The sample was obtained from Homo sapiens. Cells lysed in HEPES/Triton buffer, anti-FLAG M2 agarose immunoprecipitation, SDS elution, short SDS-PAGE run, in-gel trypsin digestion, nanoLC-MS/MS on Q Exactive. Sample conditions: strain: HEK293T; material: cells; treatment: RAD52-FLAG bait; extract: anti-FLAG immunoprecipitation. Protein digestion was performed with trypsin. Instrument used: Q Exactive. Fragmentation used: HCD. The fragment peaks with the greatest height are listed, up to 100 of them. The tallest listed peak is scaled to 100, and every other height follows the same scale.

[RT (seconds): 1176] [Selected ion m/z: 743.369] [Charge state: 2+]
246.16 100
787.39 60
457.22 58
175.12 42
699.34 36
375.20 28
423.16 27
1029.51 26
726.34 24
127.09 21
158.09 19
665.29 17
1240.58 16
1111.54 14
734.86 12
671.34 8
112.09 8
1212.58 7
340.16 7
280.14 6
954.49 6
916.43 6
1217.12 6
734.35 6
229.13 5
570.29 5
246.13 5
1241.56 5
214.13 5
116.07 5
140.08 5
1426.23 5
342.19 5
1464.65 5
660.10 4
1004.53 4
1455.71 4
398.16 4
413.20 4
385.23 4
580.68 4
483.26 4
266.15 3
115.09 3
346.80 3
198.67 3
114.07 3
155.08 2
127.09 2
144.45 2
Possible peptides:
1. (cam)-RQDLEPSVEEAR 0.90
Modified residues: carbamidomethylation on the N-terminus
Theoretical neutral mass: 1484.7219 Da
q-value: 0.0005
Order not fixed by the main ion series: P6-E9
Annotation: 112.09: immonium R-NH3, 158.09: y1-NH3, 175.12: y1, 214.13: b1, 229.13: y2-NH3, 246.16: y2, 342.19: b2, 375.20: y3, 413.20: internal EPSV, 457.22: b3, 570.29: b4, 699.34: b5, 734.35: p-H2O^2, 734.86: p-NH3^2, 787.39: y7, 916.43: y8, 1029.51: y9, 1111.54: b9, 1212.58: a10, 1240.58: b10